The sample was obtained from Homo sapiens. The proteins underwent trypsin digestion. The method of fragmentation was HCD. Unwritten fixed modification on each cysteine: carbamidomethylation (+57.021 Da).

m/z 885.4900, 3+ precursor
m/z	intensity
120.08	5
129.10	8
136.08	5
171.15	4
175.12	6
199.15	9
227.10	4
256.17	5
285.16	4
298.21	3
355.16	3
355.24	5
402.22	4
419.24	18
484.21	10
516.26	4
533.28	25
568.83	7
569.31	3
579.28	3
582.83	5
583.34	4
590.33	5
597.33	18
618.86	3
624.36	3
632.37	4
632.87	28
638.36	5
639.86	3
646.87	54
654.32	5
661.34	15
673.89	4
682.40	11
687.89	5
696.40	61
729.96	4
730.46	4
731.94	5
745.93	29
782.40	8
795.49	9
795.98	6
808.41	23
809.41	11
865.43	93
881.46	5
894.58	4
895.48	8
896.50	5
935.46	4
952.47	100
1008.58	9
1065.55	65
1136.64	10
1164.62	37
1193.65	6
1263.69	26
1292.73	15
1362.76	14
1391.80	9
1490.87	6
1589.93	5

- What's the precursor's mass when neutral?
  Multiplying (m/z − 1.00728) by 3 gives a neutral mass of 2653.448 Da.

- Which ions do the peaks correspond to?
  175.12 y1+ +R
419.24 y3+ +PF
533.28 y4+ +N
661.34 y5+ +Q
808.41 y6+ +F
865.43 y7+ +G
952.47 y8+ +S
1065.55 y9+ +L
1164.62 y10+ +V
1263.69 y11+ +V
1362.76 y12+ +V
355.16 b4+
484.21 b5+ +E
654.32 b7+ +LG
1008.58 b10+ +KIL
1136.64 b11+ +Q
568.83 b11++
1193.65 b12+ +G
597.33 b12++
1292.73 b13+ +V
646.87 b13++
1391.80 b14+ +V
696.40 b14++
1490.87 b15+ +V
745.93 b15++
1589.93 b16+ +V
402.22 y3-NH3+
516.26 y4-NH3+
579.28 b6-H2O+
638.36 b13-NH3++
687.89 b14-NH3++
171.15 internal-VV-CO
199.15 internal-VV
227.10 internal-PE
256.17 internal-GVV
285.16 internal-QGV
298.21 internal-VVV
355.24 internal-ILQ
120.08 immonium F

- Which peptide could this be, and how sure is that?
  AGPEELGKILQGVVVVLSGFQNPFR (confidence 0.90)

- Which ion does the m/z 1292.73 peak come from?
  It is b13+ at m/z 1292.73: the first 13 residues (AGPEELGKILQGV), charge 1+.